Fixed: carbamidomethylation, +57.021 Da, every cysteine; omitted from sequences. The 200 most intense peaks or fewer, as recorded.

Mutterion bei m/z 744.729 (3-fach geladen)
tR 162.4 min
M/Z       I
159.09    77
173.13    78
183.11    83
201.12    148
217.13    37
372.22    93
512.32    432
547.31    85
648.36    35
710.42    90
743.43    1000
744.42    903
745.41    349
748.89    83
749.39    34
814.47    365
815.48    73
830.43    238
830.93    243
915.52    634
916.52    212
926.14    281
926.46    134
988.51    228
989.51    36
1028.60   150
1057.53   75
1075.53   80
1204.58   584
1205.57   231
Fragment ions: 915.52 is y9; 1204.58 is b10; 512.32 is b4; 814.47 is y8; 988.51 is b8; 916.52 is y9 M+1; 1028.60 is y10; 201.12 is int. SL; 372.22 is y7 2+; 710.42 is b6; 547.31 is y5; 183.11 is int. SL-H2O; 173.13 is int. SL-CO; 1057.53 is b9-H2O; 815.48 is y8 M+1; 989.51 is b8 M+1
Putative peptide: ERILPTYDSELTAPVAESLK
Reliability: 0.90
Elemental formula: C99H162N24O34
Bond coverage: 8 of 19

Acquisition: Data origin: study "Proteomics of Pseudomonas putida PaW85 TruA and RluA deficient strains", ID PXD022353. Sample: Pseudomonas putida KT2440. Sample conditions: strain: PaW85 (KT2440 isogenic); material: whole cells; genotype: wild type; medium: M9 glucose + casamino acids; time: mid-log phase. The sample was digested using trypsin. MS used: LTQ Orbitrap XL.